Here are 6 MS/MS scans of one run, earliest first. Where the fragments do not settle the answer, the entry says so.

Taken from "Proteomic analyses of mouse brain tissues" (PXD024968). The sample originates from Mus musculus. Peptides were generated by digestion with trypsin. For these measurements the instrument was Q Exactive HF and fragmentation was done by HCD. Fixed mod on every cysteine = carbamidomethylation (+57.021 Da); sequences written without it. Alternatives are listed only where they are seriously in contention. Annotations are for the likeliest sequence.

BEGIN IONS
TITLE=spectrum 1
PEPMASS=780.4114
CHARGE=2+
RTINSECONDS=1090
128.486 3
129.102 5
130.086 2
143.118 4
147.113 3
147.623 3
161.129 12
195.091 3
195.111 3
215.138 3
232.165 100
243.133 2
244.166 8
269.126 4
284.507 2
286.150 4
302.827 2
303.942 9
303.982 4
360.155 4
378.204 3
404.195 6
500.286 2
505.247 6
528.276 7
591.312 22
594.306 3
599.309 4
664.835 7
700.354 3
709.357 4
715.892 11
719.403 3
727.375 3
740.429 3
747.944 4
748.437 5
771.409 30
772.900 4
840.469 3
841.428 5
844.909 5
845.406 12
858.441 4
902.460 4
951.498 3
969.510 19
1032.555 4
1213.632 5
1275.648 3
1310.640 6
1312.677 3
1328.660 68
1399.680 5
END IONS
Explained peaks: none
Suggested sequence: not identified

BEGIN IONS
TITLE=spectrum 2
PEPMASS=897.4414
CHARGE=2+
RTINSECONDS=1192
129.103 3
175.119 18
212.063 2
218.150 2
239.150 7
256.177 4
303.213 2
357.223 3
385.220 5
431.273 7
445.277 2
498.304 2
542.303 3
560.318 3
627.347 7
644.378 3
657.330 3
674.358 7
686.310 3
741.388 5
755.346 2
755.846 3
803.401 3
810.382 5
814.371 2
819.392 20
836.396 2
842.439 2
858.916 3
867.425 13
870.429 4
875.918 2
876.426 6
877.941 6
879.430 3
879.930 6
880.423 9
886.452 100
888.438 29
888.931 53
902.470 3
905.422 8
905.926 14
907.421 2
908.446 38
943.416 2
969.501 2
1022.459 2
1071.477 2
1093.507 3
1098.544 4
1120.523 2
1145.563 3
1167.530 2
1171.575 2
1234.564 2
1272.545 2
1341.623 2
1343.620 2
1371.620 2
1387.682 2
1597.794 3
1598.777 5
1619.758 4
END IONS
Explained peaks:
175.119 y1
239.150 b2-NH3
256.177 b2
303.213 y2
357.223 a3
385.220 b3
431.273 y3
498.304 b4
542.303 y4-H2O
560.318 y4
627.347 b5
657.330 y5-NH3
674.358 y5
741.388 b6
810.382 b13++
842.439 a7
870.429 b7
888.438 prec-H2O++
888.931 prec-NH3++
907.421 y7-NH3
969.501 b8
1120.523 b9
1167.530 y9
1234.564 b10
1619.758 b13
Suggested sequence: VRELENEVENEQKR, carrying a sodium ion in place of a proton (+21.982 Da) at an undetermined site
Confidence: 0.90
Source protein: Myosin-4 (Myh4, Q5SX39) | Location: 1823-1836

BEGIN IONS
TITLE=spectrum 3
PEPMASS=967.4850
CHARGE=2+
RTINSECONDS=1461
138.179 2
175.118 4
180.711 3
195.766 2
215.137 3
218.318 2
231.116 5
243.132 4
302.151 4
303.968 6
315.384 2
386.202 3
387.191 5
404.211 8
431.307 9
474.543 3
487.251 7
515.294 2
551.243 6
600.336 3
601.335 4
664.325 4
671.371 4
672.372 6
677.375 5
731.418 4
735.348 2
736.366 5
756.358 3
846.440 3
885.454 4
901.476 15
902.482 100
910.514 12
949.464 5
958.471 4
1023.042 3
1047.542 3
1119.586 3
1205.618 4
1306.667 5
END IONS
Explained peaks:
175.118 y1
215.137 a2
243.132 b2
431.307 y3
677.375 y5
901.476 y7-H2O
902.482 y7-NH3
958.471 prec-H2O++
1047.542 y8
1205.618 y10
1306.667 y11
Suggested sequence: LEEAGGATSAQIEMN[Deamidated]KKR
Confidence: 0.80

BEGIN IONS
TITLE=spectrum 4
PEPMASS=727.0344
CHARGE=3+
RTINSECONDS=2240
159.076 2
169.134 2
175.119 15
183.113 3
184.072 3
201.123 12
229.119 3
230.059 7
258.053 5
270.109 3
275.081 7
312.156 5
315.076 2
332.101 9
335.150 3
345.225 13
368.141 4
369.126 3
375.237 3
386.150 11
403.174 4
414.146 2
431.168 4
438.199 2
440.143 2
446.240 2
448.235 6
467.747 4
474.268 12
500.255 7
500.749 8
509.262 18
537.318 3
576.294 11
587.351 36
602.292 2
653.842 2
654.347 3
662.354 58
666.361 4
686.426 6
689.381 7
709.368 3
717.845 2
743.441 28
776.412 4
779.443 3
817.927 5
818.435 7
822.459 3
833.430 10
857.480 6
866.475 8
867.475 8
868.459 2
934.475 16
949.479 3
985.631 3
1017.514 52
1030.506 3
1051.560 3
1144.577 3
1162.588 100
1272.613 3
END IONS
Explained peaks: none
Suggested sequence: no reliable match

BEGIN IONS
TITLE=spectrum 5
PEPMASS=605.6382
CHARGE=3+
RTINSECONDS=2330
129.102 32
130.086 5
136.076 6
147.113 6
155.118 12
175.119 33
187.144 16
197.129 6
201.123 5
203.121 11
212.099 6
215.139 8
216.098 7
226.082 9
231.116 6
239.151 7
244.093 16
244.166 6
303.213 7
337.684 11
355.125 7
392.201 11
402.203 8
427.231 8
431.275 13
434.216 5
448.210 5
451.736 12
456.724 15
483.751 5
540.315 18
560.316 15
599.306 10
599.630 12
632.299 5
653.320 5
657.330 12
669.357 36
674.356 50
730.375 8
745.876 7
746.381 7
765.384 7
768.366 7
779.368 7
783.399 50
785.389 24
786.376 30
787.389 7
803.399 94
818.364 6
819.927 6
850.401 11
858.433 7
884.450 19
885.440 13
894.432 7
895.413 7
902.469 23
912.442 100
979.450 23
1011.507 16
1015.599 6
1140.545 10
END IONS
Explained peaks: none
Suggested sequence: no peptide assigned

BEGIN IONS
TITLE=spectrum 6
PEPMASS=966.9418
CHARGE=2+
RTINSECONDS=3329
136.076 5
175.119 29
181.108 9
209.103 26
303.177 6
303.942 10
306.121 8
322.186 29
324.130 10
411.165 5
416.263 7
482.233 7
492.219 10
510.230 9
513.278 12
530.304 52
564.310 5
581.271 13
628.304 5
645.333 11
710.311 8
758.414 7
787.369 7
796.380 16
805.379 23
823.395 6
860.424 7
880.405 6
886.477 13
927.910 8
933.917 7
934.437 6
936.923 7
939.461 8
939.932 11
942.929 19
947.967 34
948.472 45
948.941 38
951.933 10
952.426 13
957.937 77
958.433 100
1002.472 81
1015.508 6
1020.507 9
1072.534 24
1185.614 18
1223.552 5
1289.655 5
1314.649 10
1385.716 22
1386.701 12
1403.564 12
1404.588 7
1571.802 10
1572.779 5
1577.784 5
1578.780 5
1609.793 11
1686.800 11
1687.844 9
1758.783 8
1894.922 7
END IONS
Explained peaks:
175.119 y1
181.108 a2
209.103 b2
303.177 y2
306.121 b3-H2O
324.130 b3
411.165 b4
416.263 y3
482.233 a5
492.219 b5-H2O
510.230 b5
513.278 y4-NH3
530.304 y4
581.271 b6
628.304 y5-NH3
645.333 y5
710.311 b7
758.414 y6
796.380 y14-H2O++
805.379 y14++
823.395 b8
880.405 b9
886.477 y7
957.937 prec-H2O++
958.433 prec-NH3++
1223.552 y10
1403.564 b13
1758.783 b16
Suggested sequence: HADSVAELGEQIDNLQR + a calcium ion in place of two protons (+37.947 Da) (site open)
Confidence: 0.90